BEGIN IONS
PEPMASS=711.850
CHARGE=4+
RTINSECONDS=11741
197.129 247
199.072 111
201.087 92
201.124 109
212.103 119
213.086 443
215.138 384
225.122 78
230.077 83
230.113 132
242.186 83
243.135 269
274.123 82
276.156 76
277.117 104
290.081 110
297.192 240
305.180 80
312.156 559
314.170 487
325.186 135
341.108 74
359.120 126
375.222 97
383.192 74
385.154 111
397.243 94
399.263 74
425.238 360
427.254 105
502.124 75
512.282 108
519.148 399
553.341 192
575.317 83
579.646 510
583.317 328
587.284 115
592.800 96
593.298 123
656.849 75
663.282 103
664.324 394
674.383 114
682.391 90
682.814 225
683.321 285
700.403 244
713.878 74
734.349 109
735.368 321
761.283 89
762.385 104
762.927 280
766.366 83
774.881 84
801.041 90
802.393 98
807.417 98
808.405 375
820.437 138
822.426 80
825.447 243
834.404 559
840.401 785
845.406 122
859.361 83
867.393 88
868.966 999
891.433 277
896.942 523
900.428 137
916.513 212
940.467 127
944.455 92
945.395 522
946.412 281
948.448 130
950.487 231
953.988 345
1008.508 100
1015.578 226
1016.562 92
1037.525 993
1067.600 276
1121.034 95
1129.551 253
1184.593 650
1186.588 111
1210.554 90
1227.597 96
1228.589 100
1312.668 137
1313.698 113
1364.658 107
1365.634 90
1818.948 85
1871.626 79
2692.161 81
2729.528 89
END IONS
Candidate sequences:
1) LAELC(cam)ENDYPDVLKFPDELAHVEK [almost certain]
Mods: carbamidomethylation on C5; Molecular formula: C127H194N30O42S; Cleavages seen: 16 of 23; Observed mass: 2843.371 Da
Explained peaks:
m/z 276.156: y2
m/z 375.222: y3
m/z 512.282: y4
m/z 583.317: y5
m/z 825.447: y7
m/z 940.467: y8
m/z 1037.525: y9
m/z 1184.593: y10
m/z 592.800: y10++
m/z 656.849: y11++
m/z 762.927: y13++
m/z 820.437: y14++
m/z 868.966: y15++
m/z 579.646: y15+++
m/z 950.487: y16++
m/z 1129.551: y19++
m/z 314.170: b3
m/z 427.254: b4
m/z 587.284: b5
m/z 945.395: b8
m/z 1121.034: y19-NH3++
m/z 312.156: int. PDV
m/z 341.108: int. END-H2O
m/z 359.120: int. END
m/z 425.238: int. PDVL
m/z 519.148: int. C(cam)END
m/z 700.403: int. PDVLKF
m/z 593.298: y10++ M+1

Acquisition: Sample: Homo sapiens. Sample conditions: material: peripheral blood mononuclear cell nuclear extract; treatment: none (nuclear proteome); extract: nuclear extract, FASP digest; method: label-free, SAX fractionation; fraction: SAX pH 3. Fragmentation by HCD.